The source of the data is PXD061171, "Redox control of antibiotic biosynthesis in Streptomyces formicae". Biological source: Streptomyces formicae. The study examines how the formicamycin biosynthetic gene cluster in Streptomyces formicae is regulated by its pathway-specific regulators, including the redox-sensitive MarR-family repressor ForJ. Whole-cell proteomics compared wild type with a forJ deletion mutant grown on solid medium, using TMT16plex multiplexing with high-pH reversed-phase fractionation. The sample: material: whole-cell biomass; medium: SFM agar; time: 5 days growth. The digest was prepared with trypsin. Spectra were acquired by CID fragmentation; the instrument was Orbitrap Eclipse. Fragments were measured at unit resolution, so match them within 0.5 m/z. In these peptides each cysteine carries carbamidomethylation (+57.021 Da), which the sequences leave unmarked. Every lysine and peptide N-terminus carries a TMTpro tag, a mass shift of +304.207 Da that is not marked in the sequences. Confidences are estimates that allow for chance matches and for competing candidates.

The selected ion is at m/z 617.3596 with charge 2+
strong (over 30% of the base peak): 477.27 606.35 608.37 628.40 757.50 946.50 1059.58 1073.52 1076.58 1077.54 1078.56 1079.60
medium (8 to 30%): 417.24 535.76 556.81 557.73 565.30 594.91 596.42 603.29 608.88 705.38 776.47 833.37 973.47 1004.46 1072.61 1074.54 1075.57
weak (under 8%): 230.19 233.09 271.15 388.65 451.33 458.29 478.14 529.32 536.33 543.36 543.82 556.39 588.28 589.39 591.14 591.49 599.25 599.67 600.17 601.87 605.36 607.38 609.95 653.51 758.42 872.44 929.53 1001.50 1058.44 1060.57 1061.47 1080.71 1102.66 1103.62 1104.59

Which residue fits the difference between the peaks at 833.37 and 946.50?
The match is leucine or isoleucine (L/I): gap 113.13, residue mass 113.08.

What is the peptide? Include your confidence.
GDEVAGLIR, probability 99%

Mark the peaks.
y(4) 458.29 | y(5) 529.32 | y(6) 628.40 | y(7) 757.50 | y(8) 872.44 | b(2) 477.27 | b(3) 606.35 | b(4) 705.38 | b(5) 776.47 | b(6) 833.37 | b(7) 946.50 | b(8) 1059.58 | y(2)-NH3 271.15 | b(3)-H2O 588.28 | p-H2O++ 608.37 | b(2) isotope 478.14 | b(3)-H2O isotope 589.39 | b(3) isotope 607.38 | b(8) isotope 1060.57